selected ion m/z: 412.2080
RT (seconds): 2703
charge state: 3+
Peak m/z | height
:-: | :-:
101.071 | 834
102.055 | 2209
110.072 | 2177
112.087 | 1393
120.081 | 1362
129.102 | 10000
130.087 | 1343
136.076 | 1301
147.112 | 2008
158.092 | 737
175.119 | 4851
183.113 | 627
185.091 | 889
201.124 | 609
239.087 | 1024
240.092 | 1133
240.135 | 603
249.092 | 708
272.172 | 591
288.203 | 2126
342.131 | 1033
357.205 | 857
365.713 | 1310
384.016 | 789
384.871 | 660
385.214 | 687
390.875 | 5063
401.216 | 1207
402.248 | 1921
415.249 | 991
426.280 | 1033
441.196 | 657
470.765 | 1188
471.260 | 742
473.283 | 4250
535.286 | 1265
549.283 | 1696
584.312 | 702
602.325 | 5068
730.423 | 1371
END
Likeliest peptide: M[+15.9949]EEVKEANIR (99%)
PTMs: oxidation on M1
Calculated mass: 1233.6023 Da
Precursor error: -0.1 ppm
Explained intensity: 56%
Bonds covered: 7 of 9
Stretches of unproven order: M1-E3
Assignments: immonium E at 102.055 | immonium R-NH3 at 112.087 | y1-NH3 at 158.092 | y1 at 175.119 | a2 at 249.092 | y2 at 288.203 | b3-CH4SO at 342.131 | y6-NH3(2+) at 357.205 | y6(2+) at 365.713 | precursor-CH4SO(3+) at 390.875 | y3 at 402.248 | y7(2+) at 415.249 | b4-CH4SO at 441.196 | y8-H2O(2+) at 470.765 | y8-NH3(2+) at 471.260 | y4 at 473.283 | y9-H2O(2+) at 535.286 | y5-H2O at 584.312 | y5 at 602.325 | y6 at 730.423

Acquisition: The sample analysed here came from Homo sapiens. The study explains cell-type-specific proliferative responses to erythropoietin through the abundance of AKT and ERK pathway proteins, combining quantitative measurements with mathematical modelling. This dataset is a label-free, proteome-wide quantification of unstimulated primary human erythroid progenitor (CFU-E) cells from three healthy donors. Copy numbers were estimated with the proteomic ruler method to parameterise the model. Sample conditions: strain: primary erythroid progenitor (CFU-E) cells; material: whole cell lysate; clinical group: healthy donor; treatment: unstimulated, growth factor deprived; method: label-free LC-MS/MS, Q Exactive. Proteolytic enzyme: trypsin. Fragmentation was done with HCD.